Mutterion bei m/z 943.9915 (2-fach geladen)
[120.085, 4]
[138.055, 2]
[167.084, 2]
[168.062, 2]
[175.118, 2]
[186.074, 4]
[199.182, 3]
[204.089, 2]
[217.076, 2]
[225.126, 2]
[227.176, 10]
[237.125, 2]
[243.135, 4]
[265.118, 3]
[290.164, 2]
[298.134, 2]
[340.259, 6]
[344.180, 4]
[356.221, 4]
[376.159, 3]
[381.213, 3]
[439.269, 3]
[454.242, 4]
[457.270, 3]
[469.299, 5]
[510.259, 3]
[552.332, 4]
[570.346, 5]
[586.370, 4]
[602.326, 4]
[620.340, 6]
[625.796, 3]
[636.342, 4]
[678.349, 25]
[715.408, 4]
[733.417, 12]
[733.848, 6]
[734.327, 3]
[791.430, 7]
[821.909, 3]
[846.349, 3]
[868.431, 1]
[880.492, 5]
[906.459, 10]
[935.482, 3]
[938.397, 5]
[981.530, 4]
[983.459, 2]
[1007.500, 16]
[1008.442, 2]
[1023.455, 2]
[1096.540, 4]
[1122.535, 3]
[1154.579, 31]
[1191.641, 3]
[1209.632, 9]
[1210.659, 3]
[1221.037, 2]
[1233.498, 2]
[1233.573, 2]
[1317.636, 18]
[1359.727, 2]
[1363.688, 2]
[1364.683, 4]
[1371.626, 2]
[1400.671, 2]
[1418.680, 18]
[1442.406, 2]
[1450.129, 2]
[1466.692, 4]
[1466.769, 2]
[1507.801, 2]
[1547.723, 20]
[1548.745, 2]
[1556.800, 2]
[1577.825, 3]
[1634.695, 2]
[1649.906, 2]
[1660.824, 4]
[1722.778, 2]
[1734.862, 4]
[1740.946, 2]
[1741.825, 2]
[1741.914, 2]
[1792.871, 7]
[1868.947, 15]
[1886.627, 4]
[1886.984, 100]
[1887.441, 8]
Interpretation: LLLETYFTDLPAEAYK
Confidence: firm
Alternatives: none in contention
Molecular formula: C90H135N17O27
Error: -1.5 ppm
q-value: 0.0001
Peaks accounted for: 381.213 -> y_3, 510.259 -> y_4, 678.349 -> y_6, 791.430 -> y_7, 906.459 -> y_8, 1007.500 -> y_9, 1154.579 -> y_10, 1317.636 -> y_11, 1418.680 -> y_12, 1547.723 -> y_13, 1660.824 -> y_14, 227.176 -> b_2, 340.259 -> b_3, 469.299 -> b_4, 570.346 -> b_5, 733.417 -> b_6, 880.492 -> b_7, 981.530 -> b_8, 1096.540 -> b_9, 1209.632 -> b_10, 1577.825 -> b_14, 1400.671 -> y_12-H2O, 821.909 -> y_14-H2O++, 552.332 -> b_5-H2O, 715.408 -> b_6-H2O, 1191.641 -> b_10-H2O, 1359.727 -> b_12-H2O, 199.182 -> a_2, 935.482 -> precursor-NH3++, 1886.984 -> precursor, 237.125 -> internal-TY-CO, 243.135 -> internal-LE, 265.118 -> internal-TY, 344.180 -> internal-LET, 356.221 -> internal-LLE

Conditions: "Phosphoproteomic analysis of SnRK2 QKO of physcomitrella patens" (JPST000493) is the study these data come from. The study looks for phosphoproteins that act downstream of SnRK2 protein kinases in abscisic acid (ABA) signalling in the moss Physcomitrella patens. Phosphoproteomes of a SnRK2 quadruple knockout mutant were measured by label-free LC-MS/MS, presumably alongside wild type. Sample details: organism: Physcomitrella patens. Enzymatic digestion was performed using trypsin. The data come from TripleTOF 5600.